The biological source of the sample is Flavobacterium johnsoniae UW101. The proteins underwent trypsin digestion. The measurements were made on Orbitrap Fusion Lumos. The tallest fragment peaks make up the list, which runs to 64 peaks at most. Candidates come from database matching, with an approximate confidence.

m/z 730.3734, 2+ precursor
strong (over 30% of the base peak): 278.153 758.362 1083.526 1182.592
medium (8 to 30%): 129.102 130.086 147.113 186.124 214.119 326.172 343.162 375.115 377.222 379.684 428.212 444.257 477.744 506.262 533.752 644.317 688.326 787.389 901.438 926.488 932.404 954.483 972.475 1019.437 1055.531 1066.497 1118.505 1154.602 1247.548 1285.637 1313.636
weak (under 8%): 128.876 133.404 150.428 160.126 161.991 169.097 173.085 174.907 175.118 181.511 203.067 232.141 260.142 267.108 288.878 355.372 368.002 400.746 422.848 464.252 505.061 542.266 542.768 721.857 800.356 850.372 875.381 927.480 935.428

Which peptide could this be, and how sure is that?
RIMNENPVEVMK, probability 0.99

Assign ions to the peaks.
129.10 [y1-H2O]; 130.09 [y1-NH3]; 147.11 [y1]; 260.14 [y2-H2O]; 278.15 [y2]; 326.17 [PVE internal]; 377.22 [y3]; 379.68 [b6 2+]; 428.21 [b7 2+]; 477.74 [b8 2+]; 506.26 [y4]; 533.75 [b9-NH3 2+]; 542.27 [b9 2+]; 542.77 [b9 2+ 13C]; 644.32 [b5]; 721.86 [p-NH3 2+]; 758.36 [b6]; 926.49 [a8]; 954.48 [b8]; 1055.53 [a9]; 1066.50 [b9-NH3]; 1083.53 [b9]; 1154.60 [a10]; 1182.59 [b10]; 1285.64 [y11-H2O]; 1313.64 [b11]
Probable co-eluting peptide: NVEVSGPYMHDGR, 2+, precursor 730.84. Ions: 175.12 [y1]; 214.12 [b2]; 232.14 [y2]; 343.16 [b3]; 875.38 [y7]; 932.40 [y8]; 1019.44 [y9]; 1118.51 [y10]; 1247.55 [y11]